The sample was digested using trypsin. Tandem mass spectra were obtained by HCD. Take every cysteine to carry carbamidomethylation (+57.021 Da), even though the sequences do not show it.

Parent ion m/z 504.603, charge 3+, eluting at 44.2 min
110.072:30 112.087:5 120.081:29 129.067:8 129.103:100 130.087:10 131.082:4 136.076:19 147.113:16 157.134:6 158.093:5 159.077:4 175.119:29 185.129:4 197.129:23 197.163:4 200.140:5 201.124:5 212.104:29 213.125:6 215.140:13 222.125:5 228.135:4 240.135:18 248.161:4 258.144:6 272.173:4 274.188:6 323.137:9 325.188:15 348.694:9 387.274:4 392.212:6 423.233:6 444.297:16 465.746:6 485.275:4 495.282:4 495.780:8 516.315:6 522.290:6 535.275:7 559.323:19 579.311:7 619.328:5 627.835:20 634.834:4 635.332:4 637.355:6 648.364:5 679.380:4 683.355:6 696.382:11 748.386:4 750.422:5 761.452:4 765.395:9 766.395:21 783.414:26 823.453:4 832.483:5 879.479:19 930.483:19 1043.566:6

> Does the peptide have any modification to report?
Nope.

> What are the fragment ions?
mz,ion
175.119,y1 +R
274.188,y2 +V
444.297,y4 +AV
559.323,y5 +D
696.382,y6 +H
348.694,y6^2+
783.414,y7 +S
392.212,y7^2+
930.483,y8 +F
465.746,y8^2+
1043.566,y9 +L
522.290,y9^2+
579.311,y10^2+ +N
627.835,y11^2+ +P
258.144,b2 +KE
158.093,y1-17
766.395,y7-17
619.328,y11-17^2+
683.355,y12-18^2+
240.135,b2-18
200.140,internal-NL-28
212.104,internal-PN
228.135,internal-NL
325.188,internal-PNL
110.072,H immonium
112.087,R-17 immonium
120.081,F immonium

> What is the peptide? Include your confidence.
KEPNLFSHDAVVR, 0.99

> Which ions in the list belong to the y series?
y1, y2, y4, y5, y6, y7, y8, y9, y10 and y11.

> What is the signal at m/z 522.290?
m/z 522.290 is assigned as y9^2+, that is, the last 9 residues (LFSHDAVVR), charge 2+.